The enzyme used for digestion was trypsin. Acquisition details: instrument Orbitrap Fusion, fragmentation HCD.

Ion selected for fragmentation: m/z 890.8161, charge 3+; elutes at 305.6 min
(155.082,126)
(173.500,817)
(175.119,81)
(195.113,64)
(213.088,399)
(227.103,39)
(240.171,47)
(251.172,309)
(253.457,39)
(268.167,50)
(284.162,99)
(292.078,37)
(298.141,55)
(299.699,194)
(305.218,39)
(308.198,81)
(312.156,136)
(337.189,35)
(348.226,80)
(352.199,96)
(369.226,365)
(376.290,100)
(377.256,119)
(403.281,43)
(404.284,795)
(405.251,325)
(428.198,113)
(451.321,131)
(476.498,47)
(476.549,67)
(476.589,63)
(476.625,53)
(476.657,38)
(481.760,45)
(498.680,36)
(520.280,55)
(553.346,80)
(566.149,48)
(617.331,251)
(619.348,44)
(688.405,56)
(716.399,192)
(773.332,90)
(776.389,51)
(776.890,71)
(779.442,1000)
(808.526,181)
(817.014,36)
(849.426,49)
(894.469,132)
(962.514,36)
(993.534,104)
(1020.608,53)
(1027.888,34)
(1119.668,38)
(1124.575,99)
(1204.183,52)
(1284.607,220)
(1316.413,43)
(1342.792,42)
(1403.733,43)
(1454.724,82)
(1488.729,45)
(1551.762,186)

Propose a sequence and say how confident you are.
#1 (+304.21)-VPPPLPDVPGIC(+57.02)MVDPEALPPR 0.99

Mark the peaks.
155.08 (internal PG); 175.12 (y1); 195.11 (internal PP); 213.09 (internal PD); 227.10 (internal PE); 268.17 (internal PGI); 292.08 (internal C(+57.02)M); 298.14 (internal PEA); 308.20 (internal PPL); 312.16 (internal PDV); 352.20 (y3-NH3); 369.23 (y3); 376.29 (a1); 404.28 (b1); 405.25 (internal PPPL); 428.20 (internal PGIC(+57.02)); 520.28 (internal PPLPD); 553.35 (y5); 617.33 (internal PPPLPD); 619.35 (internal PPLPDV); 776.39 (y14²⁺); 776.89 (y14²⁺+i); 779.44 (y7); 808.53 (b5); 894.47 (y8); 993.53 (y9); 1020.61 (b7); 1119.67 (b8); 1124.58 (y10); 1284.61 (y11); 1454.72 (y13); 1551.76 (y14)

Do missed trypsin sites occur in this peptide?
None present.

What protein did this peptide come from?
Microtubule-associated protein 1S (Map1s, Q8C052), residues 743 to 764.

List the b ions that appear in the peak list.
b1, b5, b7 and b8.